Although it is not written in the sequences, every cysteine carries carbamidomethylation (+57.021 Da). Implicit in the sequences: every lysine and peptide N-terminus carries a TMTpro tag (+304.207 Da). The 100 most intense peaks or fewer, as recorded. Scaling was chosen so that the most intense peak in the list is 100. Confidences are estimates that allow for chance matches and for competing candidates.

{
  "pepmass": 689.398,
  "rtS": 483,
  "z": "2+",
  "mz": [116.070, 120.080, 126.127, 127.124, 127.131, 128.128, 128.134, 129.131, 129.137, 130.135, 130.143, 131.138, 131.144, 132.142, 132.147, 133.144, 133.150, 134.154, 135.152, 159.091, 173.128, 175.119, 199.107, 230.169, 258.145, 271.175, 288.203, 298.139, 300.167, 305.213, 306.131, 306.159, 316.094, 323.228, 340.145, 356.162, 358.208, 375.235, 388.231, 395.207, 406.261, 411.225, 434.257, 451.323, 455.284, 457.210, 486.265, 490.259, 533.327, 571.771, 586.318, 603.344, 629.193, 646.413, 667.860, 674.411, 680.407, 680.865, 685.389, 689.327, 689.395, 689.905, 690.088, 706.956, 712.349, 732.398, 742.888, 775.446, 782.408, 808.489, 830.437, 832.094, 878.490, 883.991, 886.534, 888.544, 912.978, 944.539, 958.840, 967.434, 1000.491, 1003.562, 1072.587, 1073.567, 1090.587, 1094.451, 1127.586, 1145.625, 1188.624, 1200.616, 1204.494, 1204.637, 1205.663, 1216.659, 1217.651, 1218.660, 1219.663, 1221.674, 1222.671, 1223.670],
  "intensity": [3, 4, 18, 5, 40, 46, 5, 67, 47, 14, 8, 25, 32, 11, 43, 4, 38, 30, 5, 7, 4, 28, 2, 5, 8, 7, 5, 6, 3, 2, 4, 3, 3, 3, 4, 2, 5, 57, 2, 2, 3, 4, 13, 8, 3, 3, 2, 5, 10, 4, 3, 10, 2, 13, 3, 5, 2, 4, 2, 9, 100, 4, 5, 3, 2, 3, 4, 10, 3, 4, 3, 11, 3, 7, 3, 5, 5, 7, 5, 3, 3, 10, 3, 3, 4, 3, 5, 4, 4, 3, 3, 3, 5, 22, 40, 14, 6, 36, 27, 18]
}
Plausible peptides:
- EVLELDSIR, very strong, 99%
Modified residues: only the fixed ones
Elemental formula: C54[13C]7H105N13[15N]2O20
Cleavages seen: 8 of 8
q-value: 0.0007
Neutral mass: 1376.781 Da
Order not shown by the fragments: none
Peak annotations:
ion	m/z
reporter	126.127
reporter	127.124
reporter	127.131
reporter	128.128
reporter	128.134
reporter	129.131
reporter	129.137
reporter	130.135
reporter	130.143
reporter	131.138
reporter	131.144
reporter	132.142
reporter	132.147
reporter	133.144
reporter	133.150
reporter	134.154
reporter	135.152
y1+	175.119
y2-NH3+	271.175
y2+	288.203
cleaved tag	305.213
y3-NH3+	358.208
y3+	375.235
a1+	406.261
b1+	434.257
int VLEL	455.284
y4+	490.259
b2+	533.327
y5-NH3+	586.318
y5+	603.344
b3+	646.413
precursor-H2O++	680.407
precursor++	689.395
y6+	732.398
b4+	775.446
b5+	888.544
y8+	944.539
b6+	1003.562
b7-H2O+	1072.587
b7+	1090.587

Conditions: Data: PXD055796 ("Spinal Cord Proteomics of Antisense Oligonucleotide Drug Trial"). Species sampled: Homo sapiens. The sample: run type: fraction series; material: spinal cord tissue; extract: high-pH reversed-phase peptide fraction; fraction: 54. The protein sample was treated with trypsin for digestion. MS instrument: Orbitrap Astral | fragmentation: HCD.